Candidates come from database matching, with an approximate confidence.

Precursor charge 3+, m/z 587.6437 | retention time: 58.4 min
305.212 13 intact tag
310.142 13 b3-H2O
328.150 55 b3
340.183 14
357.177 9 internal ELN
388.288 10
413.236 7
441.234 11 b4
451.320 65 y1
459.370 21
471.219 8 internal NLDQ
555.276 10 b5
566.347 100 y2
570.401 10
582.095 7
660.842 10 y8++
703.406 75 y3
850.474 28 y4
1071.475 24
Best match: TPELNLDQFHDK[+304.2071] (99%)
Elemental formula: C72[13C]7H122N18[15N]2O25 | Calculated monoisotopic mass: 1759.9066 Da | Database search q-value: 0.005 | Protein match: Calnexin (CANX, P27824) | Residues: 171-182 | Organism: Homo sapiens | Order not fixed by the main ion series: T1-E3, L6-Q8

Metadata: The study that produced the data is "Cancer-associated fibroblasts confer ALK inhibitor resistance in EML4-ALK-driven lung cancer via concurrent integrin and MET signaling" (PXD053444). Sample species: Homo sapiens. The sample: run type: fraction series; extract: whole proteome (no phospho-enrichment); tmt channels: vehicle (DMSO) or ALK inhibitor (AL1), monoculture or coculture with fibroblasts, 4 replicates each; fraction: 07. Cleavage enzyme: trypsin. What were the spectra measured on? Q Exactive.